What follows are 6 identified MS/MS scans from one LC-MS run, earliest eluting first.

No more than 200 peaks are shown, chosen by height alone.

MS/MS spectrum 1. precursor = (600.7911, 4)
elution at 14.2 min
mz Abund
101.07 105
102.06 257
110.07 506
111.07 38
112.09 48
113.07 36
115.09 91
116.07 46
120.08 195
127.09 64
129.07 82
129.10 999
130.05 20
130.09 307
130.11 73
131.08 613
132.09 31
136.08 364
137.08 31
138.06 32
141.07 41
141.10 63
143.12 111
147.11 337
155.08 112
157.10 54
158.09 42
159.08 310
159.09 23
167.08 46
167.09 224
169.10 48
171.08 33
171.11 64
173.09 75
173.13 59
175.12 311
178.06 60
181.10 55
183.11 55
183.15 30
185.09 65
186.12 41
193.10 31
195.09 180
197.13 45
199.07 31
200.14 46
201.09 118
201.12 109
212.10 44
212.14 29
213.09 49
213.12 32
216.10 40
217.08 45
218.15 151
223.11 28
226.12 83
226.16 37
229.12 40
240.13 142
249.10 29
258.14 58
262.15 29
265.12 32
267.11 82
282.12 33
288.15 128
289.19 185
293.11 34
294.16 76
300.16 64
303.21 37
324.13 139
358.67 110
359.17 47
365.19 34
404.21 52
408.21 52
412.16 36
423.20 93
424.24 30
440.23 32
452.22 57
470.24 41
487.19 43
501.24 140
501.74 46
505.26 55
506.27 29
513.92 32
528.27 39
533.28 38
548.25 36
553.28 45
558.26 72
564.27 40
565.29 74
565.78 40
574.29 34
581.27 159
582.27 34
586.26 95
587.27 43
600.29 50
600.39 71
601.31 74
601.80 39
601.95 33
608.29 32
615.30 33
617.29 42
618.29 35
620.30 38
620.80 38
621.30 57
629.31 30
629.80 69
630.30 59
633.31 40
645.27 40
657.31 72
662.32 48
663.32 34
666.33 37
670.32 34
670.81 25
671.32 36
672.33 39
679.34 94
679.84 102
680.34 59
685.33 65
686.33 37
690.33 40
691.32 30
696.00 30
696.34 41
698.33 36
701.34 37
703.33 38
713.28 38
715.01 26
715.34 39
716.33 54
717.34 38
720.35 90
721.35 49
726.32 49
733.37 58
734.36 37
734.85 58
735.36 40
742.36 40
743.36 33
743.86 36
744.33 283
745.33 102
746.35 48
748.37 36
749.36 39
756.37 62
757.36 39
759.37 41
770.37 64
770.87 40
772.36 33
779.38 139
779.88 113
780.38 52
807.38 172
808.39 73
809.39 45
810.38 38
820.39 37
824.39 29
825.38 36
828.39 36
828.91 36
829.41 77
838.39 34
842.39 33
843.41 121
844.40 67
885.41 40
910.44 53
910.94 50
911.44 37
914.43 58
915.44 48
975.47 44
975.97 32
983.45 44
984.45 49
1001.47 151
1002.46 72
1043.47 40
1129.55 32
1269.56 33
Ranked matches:
1. SAVGHEYVAEVEKHSSQTDAAKG 99%
Mass error: -0.0 ppm | Share of listed intensity explained: 41% | Backbone bonds with an ion: 13 of 22
Matched peaks: 101.07: Q immonium, 102.06: E immonium, 110.07: H immonium, 111.07: H immonium 13C, 131.08: a2, 132.09: a2 13C, 136.08: Y immonium, 137.08: Y immonium 13C, 141.07: b2-18, 159.08: b2, 186.12: y2-18, 240.13: b3-18, 258.14: b3, 294.16: int VGH, 300.16: int VAE, 324.13: int GHE, 365.19: int AVGH, 423.20: int VGHE, 440.23: int KHSS, 452.22: b5, 487.19: int GHEY, 501.24: y10^2, 501.74: y10^2 13C, 553.28: a6, 565.29: y11^2, 581.27: b6, 582.27: b6 13C, 621.30: y12-17^2, 629.80: y12^2, 630.30: y12^2 13C, 670.32: y13-18^2, 672.33: y7-18, 679.34: y13^2, 679.84: y13^2 13C, 680.34: y13^2 13C2, 690.33: y7, 696.00: y19^3, 715.01: y20^3, 715.34: y20^3 13C, 716.33: a7, 717.34: a7 13C, 726.32: b7-18, 734.85: y14-18^2, 743.86: y14^2, 744.33: b7, 745.33: b7 13C, 759.37: y8-18, 770.37: y15-18^2, 770.87: y15-18^2 13C, 779.38: y15^2, 779.88: y15^2 13C, 780.38: y15^2 13C2, 820.39: y16-17^2, 825.38: b8-18, 828.91: y16^2, 843.41: b8, 910.44: y17^2, 910.94: y17^2 13C, 911.44: y17^2 13C2, 914.43: b9, 915.44: b9 13C, 983.45: y10-18, 984.45: y10-17, 1001.47: y10, 1002.46: y10 13C, 1043.47: b10, 1129.55: y11

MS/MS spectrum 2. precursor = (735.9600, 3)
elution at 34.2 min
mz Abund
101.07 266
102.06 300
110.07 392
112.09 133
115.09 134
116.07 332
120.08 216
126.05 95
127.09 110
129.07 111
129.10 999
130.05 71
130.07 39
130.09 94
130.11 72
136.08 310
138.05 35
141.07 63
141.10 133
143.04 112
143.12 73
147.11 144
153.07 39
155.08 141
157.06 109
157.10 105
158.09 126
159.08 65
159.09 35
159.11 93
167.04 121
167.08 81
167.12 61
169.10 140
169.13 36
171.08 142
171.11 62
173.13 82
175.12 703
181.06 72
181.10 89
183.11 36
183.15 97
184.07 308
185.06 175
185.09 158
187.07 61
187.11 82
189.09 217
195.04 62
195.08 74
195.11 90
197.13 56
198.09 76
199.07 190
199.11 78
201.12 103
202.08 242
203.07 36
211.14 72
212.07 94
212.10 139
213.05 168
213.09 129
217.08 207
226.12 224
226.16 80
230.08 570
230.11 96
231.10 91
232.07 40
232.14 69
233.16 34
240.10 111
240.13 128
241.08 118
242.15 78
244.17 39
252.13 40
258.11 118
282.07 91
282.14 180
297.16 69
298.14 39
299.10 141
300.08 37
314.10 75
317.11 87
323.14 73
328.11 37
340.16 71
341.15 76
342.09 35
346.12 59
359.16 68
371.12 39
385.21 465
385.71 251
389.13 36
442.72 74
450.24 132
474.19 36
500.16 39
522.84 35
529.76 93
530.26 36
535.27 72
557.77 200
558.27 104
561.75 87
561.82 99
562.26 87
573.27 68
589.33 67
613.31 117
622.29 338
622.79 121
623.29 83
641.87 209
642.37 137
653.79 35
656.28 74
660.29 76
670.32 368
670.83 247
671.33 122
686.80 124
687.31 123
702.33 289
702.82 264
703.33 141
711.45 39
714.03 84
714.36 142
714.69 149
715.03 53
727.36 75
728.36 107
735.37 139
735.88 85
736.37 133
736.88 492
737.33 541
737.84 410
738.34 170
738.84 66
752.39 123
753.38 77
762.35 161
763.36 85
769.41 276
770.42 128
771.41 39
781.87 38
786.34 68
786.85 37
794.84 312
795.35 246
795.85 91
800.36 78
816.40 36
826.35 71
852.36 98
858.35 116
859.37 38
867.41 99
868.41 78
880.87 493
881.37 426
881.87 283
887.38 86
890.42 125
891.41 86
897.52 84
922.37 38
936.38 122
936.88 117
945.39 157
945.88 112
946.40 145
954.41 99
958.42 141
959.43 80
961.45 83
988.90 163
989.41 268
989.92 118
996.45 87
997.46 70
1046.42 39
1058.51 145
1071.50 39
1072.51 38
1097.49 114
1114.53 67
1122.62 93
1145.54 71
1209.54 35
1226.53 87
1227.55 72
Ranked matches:
1. NDSEGDDTEETEDYRQFR 90%
Mass error: -6.7 ppm | Share of listed intensity explained: 37% | Backbone bonds with an ion: 13 of 17
Matched peaks: 101.07: Q immonium, 102.06: E immonium, 112.09: R-17 immonium, 120.08: F immonium, 136.08: Y immonium, 158.09: y1-17, 175.12: y1, 202.08: a2, 212.07: b2-18, 213.05: b2-17, 230.08: b2, 299.10: b3-18, 300.08: b3-17, 317.11: b3, 328.11: int DTE-18, 346.12: int DTE, 385.21: y5^2, 385.71: y5^2 13C, 389.13: int DSEG, 442.72: y6^2, 450.24: y3, 557.77: y8^2, 558.27: y8^2 13C, 589.33: y4-17, 622.29: y9^2, 622.79: y9^2 13C, 623.29: y9^2 13C2, 686.80: y10^2, 687.31: y10^2 13C, 752.39: y5-17, 769.41: y5, 770.42: y5 13C, 786.34: y12-17^2, 786.85: y12-17^2 13C, 794.84: y12^2, 795.35: y12^2 13C, 795.85: y12^2 13C2, 852.36: y13^2, 867.41: y6-17, 868.41: y6-17 13C, 880.87: y14^2, 881.37: y14^2 13C, 881.87: y14^2 13C2, 936.38: y15-18^2, 936.88: y15-18^2 13C, 945.39: y15^2, 988.90: y16^2, 989.41: y16^2 13C, 989.92: y16^2 13C2, 996.45: y7-17, 997.46: y7-17 13C, 1046.42: y17^2, 1097.49: y8-17, 1114.53: y8

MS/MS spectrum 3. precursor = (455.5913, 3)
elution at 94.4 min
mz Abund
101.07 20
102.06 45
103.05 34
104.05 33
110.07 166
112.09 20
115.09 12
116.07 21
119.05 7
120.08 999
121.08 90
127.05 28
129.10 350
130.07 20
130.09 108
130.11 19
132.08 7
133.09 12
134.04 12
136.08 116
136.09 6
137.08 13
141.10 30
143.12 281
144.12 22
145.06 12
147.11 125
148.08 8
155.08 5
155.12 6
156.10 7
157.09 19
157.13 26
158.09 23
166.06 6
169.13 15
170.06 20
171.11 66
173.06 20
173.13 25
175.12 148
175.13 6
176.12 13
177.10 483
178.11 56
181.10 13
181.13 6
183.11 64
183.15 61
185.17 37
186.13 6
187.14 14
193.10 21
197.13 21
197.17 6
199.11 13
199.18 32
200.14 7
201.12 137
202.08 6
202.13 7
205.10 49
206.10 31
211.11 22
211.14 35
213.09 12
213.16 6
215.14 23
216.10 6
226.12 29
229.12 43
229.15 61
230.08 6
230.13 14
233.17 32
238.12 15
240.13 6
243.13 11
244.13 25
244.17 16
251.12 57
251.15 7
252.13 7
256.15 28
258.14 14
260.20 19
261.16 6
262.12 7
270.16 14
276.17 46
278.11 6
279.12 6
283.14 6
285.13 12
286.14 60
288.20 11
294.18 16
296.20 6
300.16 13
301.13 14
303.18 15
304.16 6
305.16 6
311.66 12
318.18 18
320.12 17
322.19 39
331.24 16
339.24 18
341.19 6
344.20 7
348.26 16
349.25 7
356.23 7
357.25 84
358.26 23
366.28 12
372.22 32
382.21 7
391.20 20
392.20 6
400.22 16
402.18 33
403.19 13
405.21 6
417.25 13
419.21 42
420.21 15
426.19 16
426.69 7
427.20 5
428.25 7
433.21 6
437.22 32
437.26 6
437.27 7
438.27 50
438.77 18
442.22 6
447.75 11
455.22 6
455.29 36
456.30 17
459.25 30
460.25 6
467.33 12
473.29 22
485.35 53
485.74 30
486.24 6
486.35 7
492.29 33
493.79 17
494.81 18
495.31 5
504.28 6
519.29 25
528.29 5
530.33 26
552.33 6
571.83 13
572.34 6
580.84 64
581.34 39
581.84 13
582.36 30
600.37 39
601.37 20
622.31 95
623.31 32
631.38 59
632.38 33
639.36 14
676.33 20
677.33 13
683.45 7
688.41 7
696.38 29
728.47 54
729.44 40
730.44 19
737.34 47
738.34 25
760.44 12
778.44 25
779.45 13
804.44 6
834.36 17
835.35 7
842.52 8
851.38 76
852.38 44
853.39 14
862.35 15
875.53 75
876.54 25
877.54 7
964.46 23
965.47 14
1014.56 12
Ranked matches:
1. GFGDIFKDKPIK 99%
Mass error: +1.5 ppm | Share of listed intensity explained: 45% | Backbone bonds with an ion: 10 of 11
Matched peaks: 120.08: F immonium, 121.08: F immonium 13C, 129.10: y1-18, 130.09: y1-17, 130.11: y1-18 13C, 147.11: y1, 177.10: a2, 178.11: a2 13C, 205.10: b2, 260.20: y2, 262.12: b3, 286.14: int GDI, 320.12: int FGD, 339.24: y3-18, 341.19: int DKP, 356.23: y6-17^2, 357.25: y3, 358.26: y3 13C, 372.22: int KDK, 433.21: int FGDI, 438.27: y7^2, 438.77: y7^2 13C, 467.33: y4-18, 485.35: y4, 486.35: y4 13C, 494.81: y8^2, 495.31: y8^2 13C, 504.28: int DIFK, 519.29: int FKDK, 552.33: y9^2, 571.83: y10-18^2, 572.34: y10-18^2 13C, 580.84: y10^2, 581.34: y10^2 13C, 581.84: y10^2 13C2, 582.36: y5-18, 600.37: y5, 601.37: y5 13C, 728.47: y6, 875.53: y7

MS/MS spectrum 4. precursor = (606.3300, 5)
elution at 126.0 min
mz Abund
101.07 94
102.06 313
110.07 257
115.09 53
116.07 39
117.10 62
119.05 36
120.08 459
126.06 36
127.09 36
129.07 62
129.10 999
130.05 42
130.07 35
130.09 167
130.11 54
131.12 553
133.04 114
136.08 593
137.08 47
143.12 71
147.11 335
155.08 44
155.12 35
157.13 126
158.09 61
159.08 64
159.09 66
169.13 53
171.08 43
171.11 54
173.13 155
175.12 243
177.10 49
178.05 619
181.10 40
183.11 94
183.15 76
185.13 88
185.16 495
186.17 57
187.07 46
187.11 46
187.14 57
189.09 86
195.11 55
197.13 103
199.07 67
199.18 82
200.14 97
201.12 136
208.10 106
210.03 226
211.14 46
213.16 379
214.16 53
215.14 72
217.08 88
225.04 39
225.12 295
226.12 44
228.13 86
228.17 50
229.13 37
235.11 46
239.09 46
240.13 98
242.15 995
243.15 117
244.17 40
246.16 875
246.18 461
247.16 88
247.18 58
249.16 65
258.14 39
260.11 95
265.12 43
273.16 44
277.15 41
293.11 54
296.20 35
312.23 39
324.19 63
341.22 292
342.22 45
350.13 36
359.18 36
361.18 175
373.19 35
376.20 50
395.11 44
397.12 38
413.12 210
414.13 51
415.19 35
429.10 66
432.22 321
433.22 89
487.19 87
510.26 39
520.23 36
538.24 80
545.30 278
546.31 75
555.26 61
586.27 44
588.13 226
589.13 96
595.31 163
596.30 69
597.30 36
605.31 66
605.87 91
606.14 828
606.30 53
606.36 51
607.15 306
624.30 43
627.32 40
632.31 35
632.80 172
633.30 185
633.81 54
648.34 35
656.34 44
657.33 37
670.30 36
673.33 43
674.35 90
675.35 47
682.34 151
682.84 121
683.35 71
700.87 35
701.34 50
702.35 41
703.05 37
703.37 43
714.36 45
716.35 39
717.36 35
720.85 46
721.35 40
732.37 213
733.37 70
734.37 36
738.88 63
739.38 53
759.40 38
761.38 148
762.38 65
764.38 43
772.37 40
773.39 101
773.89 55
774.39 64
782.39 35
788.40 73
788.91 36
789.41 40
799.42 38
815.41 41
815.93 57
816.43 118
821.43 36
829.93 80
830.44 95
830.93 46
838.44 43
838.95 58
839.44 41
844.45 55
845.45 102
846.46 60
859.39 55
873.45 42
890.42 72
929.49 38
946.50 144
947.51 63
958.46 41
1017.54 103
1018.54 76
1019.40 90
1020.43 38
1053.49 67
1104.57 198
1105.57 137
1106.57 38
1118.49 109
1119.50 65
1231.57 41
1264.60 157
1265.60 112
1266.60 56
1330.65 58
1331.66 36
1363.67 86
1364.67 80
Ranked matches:
1. QIPQVTSDGKRLQVIVC[Carbamidomethyl]SATLHSFDVK with an M+1 precursor 90%
Share of listed intensity explained: 35% | Backbone bonds with an ion: 12 of 26
Matched peaks: 101.07: a1, 110.07: H immonium, 120.08: F immonium, 129.10: y1-18, 130.09: y1-17, 133.04: C(cam) immonium, 147.11: y1, 225.12: b2-17, 228.17: y2-18, 242.15: b2, 243.15: b2 13C, 246.18: y2, 247.18: y2 13C, 312.23: int VIV, 341.22: int LQV, 342.22: int GKR, 350.13: int SFD, 373.19: int IVC[Carbamidomethyl], 487.19: int HSFD, 595.31: y5, 596.30: y5 13C, 632.80: y11^2, 633.30: y11^2 13C, 633.81: y11^2 13C2, 673.33: y12-18^2, 682.34: y12^2, 682.84: y12^2 13C, 714.36: y6-18, 732.37: y6, 733.37: y6 13C, 734.37: y6 13C2, 738.88: y13^2, 739.38: y13^2 13C, 845.45: y7, 846.46: y7 13C, 946.50: y8, 947.51: y8 13C, 1017.54: y9, 1018.54: y9 13C, 1104.57: y10, 1105.57: y10 13C, 1106.57: y10 13C2, 1264.60: y11, 1265.60: y11 13C, 1266.60: y11 13C2, 1363.67: y12, 1364.67: y12 13C

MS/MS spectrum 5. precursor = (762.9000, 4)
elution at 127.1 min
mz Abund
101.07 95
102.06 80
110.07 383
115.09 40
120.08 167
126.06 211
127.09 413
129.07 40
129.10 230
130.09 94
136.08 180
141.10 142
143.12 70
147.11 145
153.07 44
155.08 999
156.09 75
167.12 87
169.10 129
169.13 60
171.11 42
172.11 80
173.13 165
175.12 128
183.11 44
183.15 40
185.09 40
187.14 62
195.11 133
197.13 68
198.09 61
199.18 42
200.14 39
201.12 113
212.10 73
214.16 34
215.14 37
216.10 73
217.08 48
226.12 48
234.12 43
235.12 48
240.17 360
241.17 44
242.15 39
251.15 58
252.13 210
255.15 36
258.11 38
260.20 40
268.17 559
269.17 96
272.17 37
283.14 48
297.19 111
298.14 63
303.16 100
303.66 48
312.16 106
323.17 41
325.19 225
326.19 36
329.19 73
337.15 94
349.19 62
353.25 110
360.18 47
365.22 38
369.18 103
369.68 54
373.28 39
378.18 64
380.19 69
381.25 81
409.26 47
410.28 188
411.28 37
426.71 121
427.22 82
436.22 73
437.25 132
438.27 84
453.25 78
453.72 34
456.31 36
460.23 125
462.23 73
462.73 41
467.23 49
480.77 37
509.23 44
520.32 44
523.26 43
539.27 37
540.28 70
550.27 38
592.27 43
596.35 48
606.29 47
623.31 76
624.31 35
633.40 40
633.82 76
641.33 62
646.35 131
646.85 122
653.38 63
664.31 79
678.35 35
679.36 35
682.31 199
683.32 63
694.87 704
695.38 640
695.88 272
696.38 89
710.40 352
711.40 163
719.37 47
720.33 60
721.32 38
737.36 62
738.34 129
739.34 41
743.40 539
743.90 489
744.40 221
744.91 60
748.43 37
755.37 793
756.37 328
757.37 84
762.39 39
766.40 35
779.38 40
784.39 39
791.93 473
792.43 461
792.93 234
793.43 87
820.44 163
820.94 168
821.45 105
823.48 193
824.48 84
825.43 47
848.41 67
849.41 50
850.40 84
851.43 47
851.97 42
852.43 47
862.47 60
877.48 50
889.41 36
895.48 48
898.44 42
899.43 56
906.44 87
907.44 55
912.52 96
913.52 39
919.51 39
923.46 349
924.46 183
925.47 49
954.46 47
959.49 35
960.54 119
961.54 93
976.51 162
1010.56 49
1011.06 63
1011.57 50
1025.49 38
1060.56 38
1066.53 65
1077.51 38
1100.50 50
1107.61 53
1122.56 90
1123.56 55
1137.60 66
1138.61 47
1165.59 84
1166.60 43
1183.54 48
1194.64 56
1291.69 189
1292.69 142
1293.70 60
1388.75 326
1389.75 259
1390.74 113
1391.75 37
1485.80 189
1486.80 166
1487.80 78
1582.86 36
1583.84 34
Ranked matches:
1. [Acetyl]-M[Oxidation]LQQSTNPAPGILGPPPPSFHLGGPAVGPR 99%
Mass error: +1.9 ppm | Share of listed intensity explained: 47% | Backbone bonds with an ion: 17 of 29
Matched peaks: 101.07: Q immonium, 110.07: H immonium, 120.08: F immonium, 175.12: y1, 212.10: int GGP, 226.12: int APG, 252.13: int GPP, 255.15: y2-17, 268.17: int PGI, 269.17: int PGI 13C, 272.17: y2, 283.14: int NPA, 323.17: int PAPG, 325.19: int LGGP, 329.19: y3, 349.19: int GPPP, 365.22: int LGPP, 380.19: int NPAP, 381.25: int PGIL, 438.27: int PGILG, 480.77: y10^2, 596.35: y6, 646.35: y13^2, 646.85: y13^2 13C, 653.38: y7, 679.36: int PPSFHL, 694.87: y14^2, 695.38: y14^2 13C, 695.88: y14^2 13C2, 696.38: y14^2 13C3, 710.40: y8, 711.40: y8 13C, 743.40: y15^2, 743.90: y15^2 13C, 744.40: y15^2 13C2, 744.91: y15^2 13C3, 791.93: y16^2, 792.43: y16^2 13C, 792.93: y16^2 13C2, 793.43: y16^2 13C3, 820.44: y17^2, 820.94: y17^2 13C, 821.45: y17^2 13C2, 823.48: y9, 824.48: y9 13C, 960.54: y10, 961.54: y10 13C, 1010.56: y21^2, 1011.06: y21^2 13C, 1011.57: y21^2 13C2, 1107.61: y11, 1183.54: b11, 1194.64: y12, 1291.69: y13, 1292.69: y13 13C, 1293.70: y13 13C2, 1388.75: y14, 1389.75: y14 13C, 1390.74: y14 13C2, 1391.75: y14 13C3, 1485.80: y15, 1486.80: y15 13C, 1487.80: y15 13C2, 1582.86: y16

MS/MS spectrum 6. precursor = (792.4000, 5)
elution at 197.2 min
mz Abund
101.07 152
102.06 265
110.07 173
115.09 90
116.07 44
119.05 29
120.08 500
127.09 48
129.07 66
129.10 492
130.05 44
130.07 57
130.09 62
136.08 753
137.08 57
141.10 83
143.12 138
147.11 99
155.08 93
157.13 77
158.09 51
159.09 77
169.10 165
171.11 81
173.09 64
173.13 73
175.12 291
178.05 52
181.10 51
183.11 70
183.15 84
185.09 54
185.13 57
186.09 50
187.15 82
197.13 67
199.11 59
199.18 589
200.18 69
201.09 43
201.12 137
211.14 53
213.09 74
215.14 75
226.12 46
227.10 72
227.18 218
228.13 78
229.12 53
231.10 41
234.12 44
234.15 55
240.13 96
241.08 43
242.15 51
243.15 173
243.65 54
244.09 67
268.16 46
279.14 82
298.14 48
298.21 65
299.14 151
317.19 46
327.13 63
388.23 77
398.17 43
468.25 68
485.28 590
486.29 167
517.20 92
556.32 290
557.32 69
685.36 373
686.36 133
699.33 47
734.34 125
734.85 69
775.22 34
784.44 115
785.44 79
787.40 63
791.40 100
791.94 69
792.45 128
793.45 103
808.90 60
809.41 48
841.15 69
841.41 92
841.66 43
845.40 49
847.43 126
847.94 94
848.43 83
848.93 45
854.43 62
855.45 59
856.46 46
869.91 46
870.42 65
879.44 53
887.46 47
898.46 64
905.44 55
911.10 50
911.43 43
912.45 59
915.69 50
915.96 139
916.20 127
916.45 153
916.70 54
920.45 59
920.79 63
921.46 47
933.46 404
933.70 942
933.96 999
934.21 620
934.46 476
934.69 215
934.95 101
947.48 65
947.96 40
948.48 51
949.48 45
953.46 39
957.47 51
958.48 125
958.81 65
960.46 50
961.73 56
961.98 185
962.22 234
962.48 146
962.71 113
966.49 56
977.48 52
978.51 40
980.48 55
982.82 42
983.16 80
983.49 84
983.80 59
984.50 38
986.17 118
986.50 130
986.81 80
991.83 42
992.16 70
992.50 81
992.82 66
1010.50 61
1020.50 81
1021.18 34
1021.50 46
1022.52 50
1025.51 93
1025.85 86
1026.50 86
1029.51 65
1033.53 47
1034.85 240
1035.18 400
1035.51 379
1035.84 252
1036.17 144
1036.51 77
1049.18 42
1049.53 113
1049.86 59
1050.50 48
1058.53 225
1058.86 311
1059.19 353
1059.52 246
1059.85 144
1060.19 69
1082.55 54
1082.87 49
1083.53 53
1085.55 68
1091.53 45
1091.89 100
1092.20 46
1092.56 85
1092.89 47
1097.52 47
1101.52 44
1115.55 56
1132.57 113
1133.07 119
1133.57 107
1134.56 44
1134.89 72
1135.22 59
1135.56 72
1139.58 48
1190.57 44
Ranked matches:
1. LLAALDEERPGRQEDAEYQAFREAITEAVEAPAAAR with an M+1 precursor 90%
Share of listed intensity explained: 40% | Backbone bonds with an ion: 18 of 35
Matched peaks: 101.07: Q immonium, 102.06: E immonium, 120.08: F immonium, 136.08: Y immonium, 137.08: Y immonium 13C, 158.09: y1-17, 175.12: y1, 199.18: a2, 200.18: a2 13C, 227.18: b2, 240.13: int APA, 243.15: y5^2, 243.65: y5^2 13C, 298.14: int EAP, 298.21: b3, 317.19: y3, 388.23: y4, 468.25: y5-17, 485.28: y5, 486.29: y5 13C, 556.32: y6, 557.32: y6 13C, 685.36: y7, 686.36: y7 13C, 784.44: y8, 785.44: y8 13C, 847.43: b15^2, 855.45: b8, 856.46: b8 13C, 879.44: y24^3, 920.45: b24^3, 920.79: b24^3 13C, 947.48: b17^2, 966.49: y10-18, 982.82: y27^3, 983.16: y27^3 13C, 983.49: y27^3 13C2, 991.83: b26^3, 992.16: b26^3 13C, 992.50: b26^3 13C2, 1020.50: b18-17^2, 1034.85: b27^3, 1035.18: b27^3 13C, 1035.51: b27^3 13C2, 1035.84: b27^3 13C3, 1058.53: b28^3, 1058.86: b28^3 13C, 1059.19: b28^3 13C2, 1059.52: b28^3 13C3, 1085.55: y11, 1091.53: b29^3, 1132.57: y21^2, 1133.07: y21^2 13C, 1133.57: y21^2 13C2, 1190.57: b32^3

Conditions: The sample comes from Homo sapiens. Sample details: material: peripheral blood mononuclear cells; treatment: inflammatory stimulation; extract: nuclear proteins; method: Q Exactive LC-MS/MS. The peptide ions were fragmented by HCD.